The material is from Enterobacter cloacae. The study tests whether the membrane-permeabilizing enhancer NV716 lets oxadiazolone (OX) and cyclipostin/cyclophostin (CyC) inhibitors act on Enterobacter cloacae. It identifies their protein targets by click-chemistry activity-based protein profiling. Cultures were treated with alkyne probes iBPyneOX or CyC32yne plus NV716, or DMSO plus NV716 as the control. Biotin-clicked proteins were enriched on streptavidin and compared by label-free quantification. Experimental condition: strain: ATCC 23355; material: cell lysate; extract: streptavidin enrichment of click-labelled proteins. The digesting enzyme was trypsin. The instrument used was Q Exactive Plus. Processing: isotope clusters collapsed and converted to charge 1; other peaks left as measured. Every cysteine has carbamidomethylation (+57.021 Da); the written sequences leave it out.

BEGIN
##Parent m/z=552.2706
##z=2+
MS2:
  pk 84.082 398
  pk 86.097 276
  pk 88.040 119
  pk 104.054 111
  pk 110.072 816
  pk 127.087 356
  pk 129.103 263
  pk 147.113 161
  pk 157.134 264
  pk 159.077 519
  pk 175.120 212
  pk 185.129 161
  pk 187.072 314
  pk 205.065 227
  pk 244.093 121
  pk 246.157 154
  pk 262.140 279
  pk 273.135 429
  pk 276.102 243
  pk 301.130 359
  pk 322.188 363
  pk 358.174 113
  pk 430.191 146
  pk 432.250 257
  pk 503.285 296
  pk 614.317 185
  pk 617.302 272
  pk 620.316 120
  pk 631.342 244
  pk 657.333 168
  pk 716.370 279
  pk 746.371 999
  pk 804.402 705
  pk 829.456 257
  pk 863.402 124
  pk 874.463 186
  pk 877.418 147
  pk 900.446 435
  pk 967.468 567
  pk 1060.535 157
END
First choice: DAK[Carbamyl]DQAGIDK (90%)
Molecular formula: C44H74N14O19; Intensity explained: 44%; Neutral mass: 1102.527 Da; Residues whose order the peaks leave open: D1-A2, G7-I8
Matched peaks:
  84.08 imm(K-NH3)
  86.10 imm(L/I)
  88.04 a1
  129.10 y1-H2O
  147.11 y1
  159.08 a2
  187.07 b2
  262.14 y2
  301.13 b5 2+
  358.17 b3
  432.25 y4
  503.29 y5
  614.32 y6-NH3
  631.34 y6
  746.37 y7
  900.45 y8-NH3